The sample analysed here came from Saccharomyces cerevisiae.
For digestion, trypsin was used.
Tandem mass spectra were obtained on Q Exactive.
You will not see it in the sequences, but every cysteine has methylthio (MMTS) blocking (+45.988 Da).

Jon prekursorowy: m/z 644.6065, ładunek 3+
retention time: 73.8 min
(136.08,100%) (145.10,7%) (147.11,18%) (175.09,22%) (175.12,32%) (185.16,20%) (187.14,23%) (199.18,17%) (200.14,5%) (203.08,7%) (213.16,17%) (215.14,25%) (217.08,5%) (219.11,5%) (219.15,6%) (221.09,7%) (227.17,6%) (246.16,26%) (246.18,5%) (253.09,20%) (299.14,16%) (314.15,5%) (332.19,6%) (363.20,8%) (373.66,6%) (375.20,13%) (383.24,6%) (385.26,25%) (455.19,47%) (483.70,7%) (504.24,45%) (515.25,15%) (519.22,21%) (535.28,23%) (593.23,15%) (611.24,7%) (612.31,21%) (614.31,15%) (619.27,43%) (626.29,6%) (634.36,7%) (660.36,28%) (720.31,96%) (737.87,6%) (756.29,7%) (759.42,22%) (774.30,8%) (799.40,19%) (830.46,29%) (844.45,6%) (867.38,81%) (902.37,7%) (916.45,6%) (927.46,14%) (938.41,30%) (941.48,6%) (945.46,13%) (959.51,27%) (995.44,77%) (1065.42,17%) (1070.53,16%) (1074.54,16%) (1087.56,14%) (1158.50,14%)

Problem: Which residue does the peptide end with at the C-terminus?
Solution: Arginine, R.

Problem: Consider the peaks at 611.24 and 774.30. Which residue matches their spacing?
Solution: The gap is 163.06, which matches tyrosine (Y), residue mass 163.06.

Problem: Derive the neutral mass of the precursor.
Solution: 1930.798 Da, calculated as (m/z − 1.00728) × 3.

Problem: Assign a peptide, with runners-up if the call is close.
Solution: HDDKDYYGAFTDEEAR
Chance of being right: 99%
Could also be: none

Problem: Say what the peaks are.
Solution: 136.08 Imm-Y | 720.31 y6 | 867.38 y7 | 995.44 y9 | 455.19 internal YYGA | 504.24 y4 | 619.27 y5 | 175.12 y1 | 938.41 y8 | 246.16 y2 | 253.09 b2 | 1065.42 b9 | 593.23 b5-H2O | 1158.50 y10 | 375.20 y3 | 774.30 b6 | 221.09 internal YG | 611.24 b5 | 756.29 b6-H2O | 219.11 internal AF | 217.08 internal TD

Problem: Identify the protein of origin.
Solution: Nicotinamide riboside transporter 1 (NRT1, Q08485), residues 510 to 525 (shared; other genes: 2).